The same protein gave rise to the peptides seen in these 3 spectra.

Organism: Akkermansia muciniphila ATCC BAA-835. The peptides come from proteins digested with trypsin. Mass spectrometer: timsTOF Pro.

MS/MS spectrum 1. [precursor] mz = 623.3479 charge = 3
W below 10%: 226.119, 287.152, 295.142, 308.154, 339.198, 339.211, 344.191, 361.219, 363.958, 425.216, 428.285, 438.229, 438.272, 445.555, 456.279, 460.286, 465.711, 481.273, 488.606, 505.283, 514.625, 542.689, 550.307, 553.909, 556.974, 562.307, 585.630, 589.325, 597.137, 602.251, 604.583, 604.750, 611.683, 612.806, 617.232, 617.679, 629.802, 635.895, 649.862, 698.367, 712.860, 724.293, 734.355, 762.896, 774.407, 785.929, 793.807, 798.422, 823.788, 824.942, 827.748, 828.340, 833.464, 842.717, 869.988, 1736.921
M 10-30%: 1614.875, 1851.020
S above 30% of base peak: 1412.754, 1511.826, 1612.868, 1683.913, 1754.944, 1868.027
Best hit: IAATVNGRPITANEVSVR
Posterior probability: 99%
Also possible: none
Peak annotations: 339.198 (b4-H2O) | 344.191 (y3-NH3) | 361.219 (y3) | 428.285 (a5) | 438.229 (y8^2) | 438.272 (b5-H2O) | 456.279 (b5) | 460.286 (y4) | 589.325 (y5) | 617.679 (parent-NH3^3) | 649.862 (y12^2) | 698.367 (y13-NH3^2) | 774.407 (y7) | 798.422 (y15-NH3^2) | 1412.754 (y13) | 1511.826 (y14) | 1612.868 (y15) | 1683.913 (y16) | 1736.921 (y17-H2O) | 1754.944 (y17) | 1868.027 (parent)

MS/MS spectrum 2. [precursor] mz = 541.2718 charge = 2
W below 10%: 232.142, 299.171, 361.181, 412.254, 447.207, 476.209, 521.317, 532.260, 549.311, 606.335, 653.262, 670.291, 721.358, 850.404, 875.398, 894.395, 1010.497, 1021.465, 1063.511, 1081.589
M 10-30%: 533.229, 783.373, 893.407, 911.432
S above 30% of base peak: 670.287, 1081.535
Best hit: AVQLHGDEGR
Posterior probability: 99%
Also possible: none
Peak annotations: 232.142 (y2) | 299.171 (b3) | 361.181 (y3) | 412.254 (b4) | 447.207 (y8-H2O^2) | 476.209 (y4) | 521.317 (a5) | 532.260 (parent-H2O^2) | 533.229 (y5) | 549.311 (b5) | 606.335 (b6) | 653.262 (y6-NH3) | 670.291 (y6) | 721.358 (b7) | 783.373 (y7) | 850.404 (b8) | 894.395 (y8-NH3) | 911.432 (y8) | 1010.497 (y9) | 1081.535 (parent)

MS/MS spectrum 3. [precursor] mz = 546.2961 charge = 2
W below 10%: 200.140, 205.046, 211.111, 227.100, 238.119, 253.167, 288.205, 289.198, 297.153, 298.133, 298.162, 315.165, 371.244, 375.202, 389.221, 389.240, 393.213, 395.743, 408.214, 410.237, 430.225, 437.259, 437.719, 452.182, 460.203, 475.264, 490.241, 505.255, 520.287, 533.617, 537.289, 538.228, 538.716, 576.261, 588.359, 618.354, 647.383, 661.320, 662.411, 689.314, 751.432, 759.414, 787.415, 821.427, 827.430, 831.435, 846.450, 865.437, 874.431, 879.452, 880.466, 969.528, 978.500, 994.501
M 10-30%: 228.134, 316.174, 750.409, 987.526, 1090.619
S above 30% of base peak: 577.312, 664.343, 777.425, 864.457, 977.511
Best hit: NLSLSGMTIR
Posterior probability: 99%
Also possible: none
Peak annotations: 200.140 (a2) | 211.111 (b2-NH3) | 228.134 (b2) | 288.205 (y2) | 297.153 (b3-H2O) | 315.165 (b3) | 371.244 (y3-H2O) | 389.221 (y7^2) | 410.237 (b4-H2O) | 520.287 (y4) | 537.289 (parent-H2O^2) | 577.312 (y5) | 664.343 (y6) | 759.414 (y7-H2O) | 777.425 (y7) | 846.450 (y8-H2O) | 864.457 (y8)

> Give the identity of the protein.
PpiC-type peptidyl-prolyl cis-trans isomerase (Amuc_0289, B2UMS5).

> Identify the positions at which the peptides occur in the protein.
AVQLHGDEGR (46-55), IAATVNGRPITANEVSVR (85-102), NLSLSGMTIR (180-189).

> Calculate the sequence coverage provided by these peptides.
The covered part amounts to 38 of 384 residues (10%).